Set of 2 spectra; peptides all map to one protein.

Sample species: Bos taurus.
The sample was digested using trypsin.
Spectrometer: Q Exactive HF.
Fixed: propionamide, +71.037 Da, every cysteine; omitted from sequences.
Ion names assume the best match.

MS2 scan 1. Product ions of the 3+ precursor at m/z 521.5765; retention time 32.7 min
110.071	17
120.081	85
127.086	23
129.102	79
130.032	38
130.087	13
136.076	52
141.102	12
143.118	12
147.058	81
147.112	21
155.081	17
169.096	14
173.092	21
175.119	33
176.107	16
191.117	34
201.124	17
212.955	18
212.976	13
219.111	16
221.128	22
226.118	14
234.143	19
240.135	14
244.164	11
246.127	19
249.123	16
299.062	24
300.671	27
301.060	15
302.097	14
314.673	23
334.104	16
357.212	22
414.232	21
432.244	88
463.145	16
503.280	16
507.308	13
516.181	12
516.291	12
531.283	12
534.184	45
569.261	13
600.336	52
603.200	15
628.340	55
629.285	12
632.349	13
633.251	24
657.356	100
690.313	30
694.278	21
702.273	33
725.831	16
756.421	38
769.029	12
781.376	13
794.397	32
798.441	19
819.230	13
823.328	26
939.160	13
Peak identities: 147.11: y1 | 234.14: y2 | 432.24: y4 | 503.28: y5 | 600.34: y6 | 300.67: y6++ | 657.36: y7 | 756.42: y8 | 334.10: b3 | 463.15: b4 | 534.18: b5 | 633.25: b6 | 129.10: y1-H2O | 130.09: y1-NH3 | 414.23: y4-H2O | 155.08: b2-CH4SO | 516.18: b5-H2O | 226.12: GPA internal
Potential peptides:
  M[+15.9949]ADEAVCVGPAPTSK [99%]

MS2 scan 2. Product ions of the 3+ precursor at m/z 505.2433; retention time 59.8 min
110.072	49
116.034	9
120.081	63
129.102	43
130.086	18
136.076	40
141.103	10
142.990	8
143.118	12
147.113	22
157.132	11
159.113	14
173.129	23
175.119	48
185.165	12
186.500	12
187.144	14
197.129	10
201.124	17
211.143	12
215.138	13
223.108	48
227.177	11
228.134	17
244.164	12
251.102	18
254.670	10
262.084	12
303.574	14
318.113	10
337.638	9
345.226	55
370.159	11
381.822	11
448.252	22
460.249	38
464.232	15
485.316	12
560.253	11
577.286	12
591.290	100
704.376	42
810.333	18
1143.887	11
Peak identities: 175.12: y1 | 345.23: y3 | 460.25: y4 | 591.29: y5 | 704.38: y6 | 251.10: b2 | 810.33: b7 | 223.11: a2 | 228.13: LN internal | 262.08: NM[+15.9949] internal | 318.11: MDA internal | 136.08: imm Y
Potential peptides:
  SYLNM[+15.9949]NAIMDAVR [99%]

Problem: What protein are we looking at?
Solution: Propionyl-CoA carboxylase alpha chain, mitochondrial (PCCA, A0A3Q1LYL5).

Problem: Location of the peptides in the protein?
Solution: MADEAVCVGPAPTSK (105-119), SYLNMNAIMDAVR (120-132).

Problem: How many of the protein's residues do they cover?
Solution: covered=28; length=750 residues; coverage=4%